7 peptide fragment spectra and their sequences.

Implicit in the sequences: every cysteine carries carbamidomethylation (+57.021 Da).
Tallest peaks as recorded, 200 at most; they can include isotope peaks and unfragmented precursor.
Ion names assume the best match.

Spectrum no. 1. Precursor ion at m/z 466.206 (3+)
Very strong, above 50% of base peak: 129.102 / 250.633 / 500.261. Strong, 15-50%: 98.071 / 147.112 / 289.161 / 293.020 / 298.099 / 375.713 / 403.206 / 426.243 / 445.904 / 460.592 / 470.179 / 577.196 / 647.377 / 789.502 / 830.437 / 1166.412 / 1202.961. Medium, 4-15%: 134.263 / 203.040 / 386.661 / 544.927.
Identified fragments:
* 289.161 = y2
* 403.206 = y3
* 500.261 = y4
* 250.633 = y4++
* 298.099 = b2
* 470.179 = b4
Peptide: CHATPDTNPNNR
Confidence in the match: very likely
Calculated mass: 1395.5950 Da
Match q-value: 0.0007
Species: Nematostella vectensis
Neutral mass: 1395.596 Da
Stretches of unproven order: C1-H2, A3-T4, P5-N8, N11-R12

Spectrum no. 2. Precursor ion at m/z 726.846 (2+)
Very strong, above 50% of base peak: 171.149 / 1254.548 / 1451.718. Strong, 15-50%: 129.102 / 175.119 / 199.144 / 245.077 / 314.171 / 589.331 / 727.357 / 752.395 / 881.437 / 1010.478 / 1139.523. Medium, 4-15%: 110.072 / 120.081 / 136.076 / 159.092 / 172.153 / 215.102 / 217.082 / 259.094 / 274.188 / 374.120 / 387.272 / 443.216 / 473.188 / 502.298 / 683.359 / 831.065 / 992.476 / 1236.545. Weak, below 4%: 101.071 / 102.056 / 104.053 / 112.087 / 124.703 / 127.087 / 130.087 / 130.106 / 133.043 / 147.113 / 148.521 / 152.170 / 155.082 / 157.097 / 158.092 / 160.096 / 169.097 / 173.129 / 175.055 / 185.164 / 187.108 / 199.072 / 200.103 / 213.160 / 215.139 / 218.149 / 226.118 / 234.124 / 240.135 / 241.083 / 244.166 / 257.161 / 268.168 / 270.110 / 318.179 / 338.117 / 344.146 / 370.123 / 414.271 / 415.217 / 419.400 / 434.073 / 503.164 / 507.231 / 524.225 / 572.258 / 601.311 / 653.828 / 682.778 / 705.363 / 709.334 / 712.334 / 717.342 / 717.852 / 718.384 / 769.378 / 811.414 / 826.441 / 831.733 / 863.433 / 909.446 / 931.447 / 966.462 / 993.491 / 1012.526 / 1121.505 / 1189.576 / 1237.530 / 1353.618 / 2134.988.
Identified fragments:
* 175.119 = y1
* 274.188 = y2
* 387.272 = y3
* 502.298 = y4
* 589.331 = y5
* 752.395 = y6
* 881.437 = y7
* 1010.478 = y8
* 1139.523 = y9
* 1254.548 = y10
* 1353.618 = y11
* 199.144 = b2
* 314.171 = b3
* 443.216 = b4
* 572.258 = b5
* 158.092 = y1-NH3
* 257.161 = y2-NH3
* 863.433 = y7-H2O
* 992.476 = y8-H2O
* 1121.505 = y9-H2O
* 1236.545 = y10-H2O
* 1237.530 = y10-NH3
* 171.149 = a2
* 415.217 = a4
* 185.164 = internal IV-CO
* 187.108 = internal VD-CO
* 213.160 = internal IV
* 215.102 = internal VD
* 217.082 = internal DE-CO
* 241.083 = internal EE-H2O
* 245.077 = internal DE
* 259.094 = internal EE
* 344.146 = internal VDE
* 374.120 = internal DEE
* 473.188 = internal VDEE
* 503.164 = internal DEEE
* 102.056 = immonium E
* 112.087 = immonium R-NH3
* 136.076 = immonium Y
* 172.153 = a2 isotope
Peptide: VVDEEEYSDIVR
Confidence in the match: near certain
Calculated mass: 1451.6780 Da
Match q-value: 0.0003
Species: Nematostella vectensis
Neutral mass: 1451.677 Da
Stretches of unproven order: none

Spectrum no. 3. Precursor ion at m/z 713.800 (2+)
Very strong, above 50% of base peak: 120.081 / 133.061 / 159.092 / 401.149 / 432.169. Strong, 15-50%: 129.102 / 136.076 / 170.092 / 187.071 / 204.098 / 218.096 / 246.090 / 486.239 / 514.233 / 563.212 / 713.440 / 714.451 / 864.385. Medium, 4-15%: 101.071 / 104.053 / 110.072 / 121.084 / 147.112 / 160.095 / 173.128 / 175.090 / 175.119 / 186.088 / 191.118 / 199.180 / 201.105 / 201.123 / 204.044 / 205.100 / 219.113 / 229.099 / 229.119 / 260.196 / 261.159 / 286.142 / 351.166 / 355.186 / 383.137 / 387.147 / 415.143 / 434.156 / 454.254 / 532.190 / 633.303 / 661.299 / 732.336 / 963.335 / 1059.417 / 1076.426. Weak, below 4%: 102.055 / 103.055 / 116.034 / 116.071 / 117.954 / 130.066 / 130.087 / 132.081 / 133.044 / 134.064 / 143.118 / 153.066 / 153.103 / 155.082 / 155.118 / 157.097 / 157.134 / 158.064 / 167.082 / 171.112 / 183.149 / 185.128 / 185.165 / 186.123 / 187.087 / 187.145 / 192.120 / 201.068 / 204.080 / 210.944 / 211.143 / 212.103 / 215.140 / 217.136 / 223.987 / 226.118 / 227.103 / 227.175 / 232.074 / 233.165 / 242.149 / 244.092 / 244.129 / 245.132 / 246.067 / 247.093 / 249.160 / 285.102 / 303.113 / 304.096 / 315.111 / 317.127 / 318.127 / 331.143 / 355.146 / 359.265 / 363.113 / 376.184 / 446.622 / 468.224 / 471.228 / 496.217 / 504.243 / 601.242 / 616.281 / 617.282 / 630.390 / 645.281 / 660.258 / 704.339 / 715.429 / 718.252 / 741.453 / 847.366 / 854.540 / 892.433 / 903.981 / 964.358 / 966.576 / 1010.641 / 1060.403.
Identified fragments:
* 133.061 = y1
* 204.098 = y2
* 351.166 = y3
* 864.385 = y8
* 246.090 = b2
* 432.169 = b3
* 563.212 = b4
* 660.258 = b5
* 1076.426 = b9
* 116.034 = y1-NH3
* 186.088 = y2-H2O
* 187.071 = y2-NH3
* 847.366 = y8-NH3
* 415.143 = b3-NH3
* 1059.417 = b9-NH3
* 218.096 = a2
* 191.118 = internal FA-CO
* 201.105 = internal MP-CO
* 201.123 = internal DI-CO
* 219.113 = internal FA
* 229.099 = internal MP
* 229.119 = internal DI
* 233.165 = internal IF-CO
* 261.159 = internal IF
* 286.142 = internal GDI
* 304.096 = internal MGD
* 318.127 = internal MW
* 376.184 = internal DIF
* 401.149 = internal PMGD
* 514.233 = internal PMGDI
* 661.299 = internal PMGDIF
* 104.053 = immonium M
* 120.081 = immonium F
* 159.092 = immonium W
* 121.084 = immonium F isotope
* 134.064 = y1 isotope
* 160.095 = immonium W isotope
* 192.120 = internal FA-CO isotope
* 205.100 = y2 isotope
* 247.093 = b2 isotope
Peptide: NMWMPMGDIFAN
Confidence in the match: near certain
Calculated mass: 1425.5879 Da
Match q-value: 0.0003
Species: Nematostella vectensis
Neutral mass: 1425.585 Da
Stretches of unproven order: N1-M2, M6-I9

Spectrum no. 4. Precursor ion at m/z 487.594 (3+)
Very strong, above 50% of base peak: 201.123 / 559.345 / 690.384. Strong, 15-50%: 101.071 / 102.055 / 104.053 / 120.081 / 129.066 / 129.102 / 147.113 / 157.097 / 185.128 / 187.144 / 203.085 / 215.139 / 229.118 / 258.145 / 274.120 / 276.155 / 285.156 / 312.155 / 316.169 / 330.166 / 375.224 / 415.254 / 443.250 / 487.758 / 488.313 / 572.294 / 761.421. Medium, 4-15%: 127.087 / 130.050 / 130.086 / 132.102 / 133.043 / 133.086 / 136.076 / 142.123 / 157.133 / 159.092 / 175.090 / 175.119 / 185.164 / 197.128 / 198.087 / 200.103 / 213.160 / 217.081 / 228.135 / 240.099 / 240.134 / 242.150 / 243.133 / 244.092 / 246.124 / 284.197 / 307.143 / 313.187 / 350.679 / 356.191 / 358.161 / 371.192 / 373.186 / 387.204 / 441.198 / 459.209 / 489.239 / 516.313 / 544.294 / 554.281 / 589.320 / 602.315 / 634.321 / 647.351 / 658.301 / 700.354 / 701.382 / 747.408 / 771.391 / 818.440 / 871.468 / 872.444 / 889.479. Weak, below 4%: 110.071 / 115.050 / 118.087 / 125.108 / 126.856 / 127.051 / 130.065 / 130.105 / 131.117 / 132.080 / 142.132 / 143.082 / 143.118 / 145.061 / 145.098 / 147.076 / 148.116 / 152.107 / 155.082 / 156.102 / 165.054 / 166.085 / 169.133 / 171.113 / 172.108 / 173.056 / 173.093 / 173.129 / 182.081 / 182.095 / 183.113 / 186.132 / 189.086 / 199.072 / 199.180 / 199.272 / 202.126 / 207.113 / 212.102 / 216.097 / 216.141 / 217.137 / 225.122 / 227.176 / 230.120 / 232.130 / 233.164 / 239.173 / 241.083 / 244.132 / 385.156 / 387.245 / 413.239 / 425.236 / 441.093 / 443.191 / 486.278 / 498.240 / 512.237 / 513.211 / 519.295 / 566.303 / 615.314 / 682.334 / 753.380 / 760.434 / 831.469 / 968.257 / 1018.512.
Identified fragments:
* 147.113 = y1
* 276.155 = y2
* 375.224 = y3
* 559.345 = y5
* 690.384 = y6
* 761.421 = y7
* 889.479 = y8
* 566.303 = y10++
* 215.139 = b2
* 330.166 = b3
* 443.250 = b4
* 572.294 = b5
* 700.354 = b6
* 771.391 = b7
* 129.102 = y1-H2O
* 130.086 = y1-NH3
* 258.145 = y2-H2O
* 871.468 = y8-H2O
* 197.128 = b2-H2O
* 312.155 = b3-H2O
* 425.236 = b4-H2O
* 554.281 = b5-H2O
* 682.334 = b6-H2O
* 753.380 = b7-H2O
* 187.144 = a2
* 415.254 = a4
* 544.294 = a5
* 157.133 = internal AL-CO
* 172.108 = internal QA-CO
* 175.090 = internal AM-CO
* 185.128 = internal AL
* 185.164 = internal LV-CO
* 189.086 = internal TD-CO
* 199.072 = internal TD-H2O
* 200.103 = internal QA
* 201.123 = internal DI-CO
* 203.085 = internal AM
* 213.160 = internal LV
* 217.081 = internal TD
* 225.122 = internal IE-H2O
* 229.118 = internal DI
* 243.133 = internal IE
* 274.120 = internal AMA
* 284.197 = internal ALV
* 316.169 = internal MAL
* 358.161 = internal DIE
* 371.192 = internal IEQ
* 387.204 = internal AMAL
* 413.239 = internal ALVE
* 459.209 = internal TDIE
* 101.071 = immonium Q
* 102.055 = immonium E
* 104.053 = immonium M
* 148.116 = y1 isotope
* 186.132 = internal AL isotope
* 202.126 = internal DI-CO isotope
* 216.141 = b2 isotope
* 230.120 = internal DI isotope
Peptide: LTDIEQAMALVEK
Confidence in the match: very likely
Also possible: ITDIEQAMALVEK, long shot
Calculated mass: 1459.7592 Da
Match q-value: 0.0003
Neutral mass: 1459.760 Da
Stretches of unproven order: L1-T2, A9-L10

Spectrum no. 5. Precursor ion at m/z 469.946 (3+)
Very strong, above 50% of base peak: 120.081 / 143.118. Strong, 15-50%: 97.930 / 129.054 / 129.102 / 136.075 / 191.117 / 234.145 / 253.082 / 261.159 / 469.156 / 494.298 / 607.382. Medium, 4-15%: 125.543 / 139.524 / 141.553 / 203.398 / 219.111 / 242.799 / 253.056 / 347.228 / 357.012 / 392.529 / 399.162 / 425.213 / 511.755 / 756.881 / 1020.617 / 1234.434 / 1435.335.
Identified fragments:
* 234.145 = y2
* 347.228 = y3
* 494.298 = y4
* 607.382 = y5
* 129.102 = y1-H2O
* 143.118 = a2
* 191.117 = internal FA-CO
* 219.111 = internal FA
* 261.159 = internal LF
* 120.081 = immonium F
Peptide: GLFAADLLLFLSK
Confidence in the match: very likely
Calculated mass: 1406.8173 Da
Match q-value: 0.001
Species: Nematostella vectensis
Neutral mass: 1406.816 Da
Stretches of unproven order: G1-L8, S12-K13

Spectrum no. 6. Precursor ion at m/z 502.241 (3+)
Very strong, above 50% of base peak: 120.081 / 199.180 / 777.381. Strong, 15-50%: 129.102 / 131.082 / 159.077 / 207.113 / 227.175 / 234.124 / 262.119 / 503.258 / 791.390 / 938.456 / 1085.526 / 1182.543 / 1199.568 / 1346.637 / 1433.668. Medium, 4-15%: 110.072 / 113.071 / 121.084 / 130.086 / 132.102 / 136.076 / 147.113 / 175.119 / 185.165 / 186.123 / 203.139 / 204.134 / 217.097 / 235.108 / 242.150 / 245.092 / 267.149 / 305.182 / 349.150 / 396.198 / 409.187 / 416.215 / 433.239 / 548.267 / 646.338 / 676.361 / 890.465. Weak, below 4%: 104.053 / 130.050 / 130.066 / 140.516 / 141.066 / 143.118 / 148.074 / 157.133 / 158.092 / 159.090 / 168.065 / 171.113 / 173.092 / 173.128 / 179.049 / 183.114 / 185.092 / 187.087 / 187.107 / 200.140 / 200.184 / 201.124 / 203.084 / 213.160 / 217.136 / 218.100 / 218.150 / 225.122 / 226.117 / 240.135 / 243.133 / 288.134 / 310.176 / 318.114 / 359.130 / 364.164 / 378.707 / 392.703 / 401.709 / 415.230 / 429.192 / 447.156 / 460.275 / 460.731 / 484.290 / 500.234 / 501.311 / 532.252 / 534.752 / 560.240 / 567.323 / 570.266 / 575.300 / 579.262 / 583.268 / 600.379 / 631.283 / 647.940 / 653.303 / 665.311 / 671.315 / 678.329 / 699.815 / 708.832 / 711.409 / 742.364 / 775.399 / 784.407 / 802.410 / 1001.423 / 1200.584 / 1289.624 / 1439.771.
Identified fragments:
* 147.113 = y1
* 204.134 = y2
* 305.182 = y3
* 433.239 = y4
* 548.267 = y5
* 676.361 = y6
* 791.390 = y7
* 396.198 = y7++
* 938.456 = y8
* 1085.526 = y9
* 1199.568 = y10
* 1346.637 = y11
* 1433.668 = y12
* 159.077 = b2
* 129.102 = y1-H2O
* 130.086 = y1-NH3
* 186.123 = y2-H2O
* 187.107 = y2-NH3
* 415.230 = y4-H2O
* 416.215 = y4-NH3
* 460.731 = y8-H2O++
* 534.752 = y9-NH3++
* 665.311 = y11-NH3++
* 708.832 = y12-NH3++
* 141.066 = b2-H2O
* 288.134 = b3-H2O
* 131.082 = a2
* 207.113 = internal SF-CO
* 217.097 = internal SF-H2O
* 234.124 = internal FN-CO
* 235.108 = internal SF
* 262.119 = internal FN
* 349.150 = internal SFN
* 409.187 = internal FNF
* 120.081 = immonium F
* 121.084 = immonium F isotope
* 218.100 = internal SF-H2O isotope
Peptide: ASFNFFDKDQTGK
Confidence in the match: near certain
Calculated mass: 1503.6994 Da
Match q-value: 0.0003
Neutral mass: 1503.701 Da
Stretches of unproven order: none

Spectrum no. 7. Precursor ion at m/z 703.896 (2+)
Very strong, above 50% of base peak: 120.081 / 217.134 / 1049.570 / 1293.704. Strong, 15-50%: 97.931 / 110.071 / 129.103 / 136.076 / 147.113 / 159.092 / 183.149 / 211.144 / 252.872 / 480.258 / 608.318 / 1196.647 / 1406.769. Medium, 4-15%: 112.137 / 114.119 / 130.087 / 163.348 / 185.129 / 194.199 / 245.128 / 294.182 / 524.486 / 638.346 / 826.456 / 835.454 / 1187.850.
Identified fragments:
* 147.113 = y1
* 294.182 = y2
* 480.258 = y3
* 608.318 = y5
* 835.454 = y7
* 1049.570 = y9
* 1196.647 = y10
* 1293.704 = y11
* 211.144 = b2
* 129.103 = y1-H2O
* 130.087 = y1-NH3
* 638.346 = y11-H2O++
* 183.149 = a2
* 217.134 = internal PF-CO
* 245.128 = internal PF
* 120.081 = immonium F
* 159.092 = immonium W
Peptide: IPFTLNIGAWFK
Confidence in the match: near certain
Calculated mass: 1405.7758 Da
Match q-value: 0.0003
Neutral mass: 1405.777 Da
Stretches of unproven order: T4-L5, N6-I7, G8-A9

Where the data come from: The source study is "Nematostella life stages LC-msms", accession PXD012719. Species: Nematostella vectensis. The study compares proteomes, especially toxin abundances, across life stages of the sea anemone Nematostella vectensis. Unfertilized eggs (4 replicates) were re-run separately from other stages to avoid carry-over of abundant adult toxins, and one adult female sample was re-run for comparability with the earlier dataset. The digestion used trypsin. Acquisition instrument: Q Exactive. Fragments with a clear isotope pattern were recalculated as singly charged ions.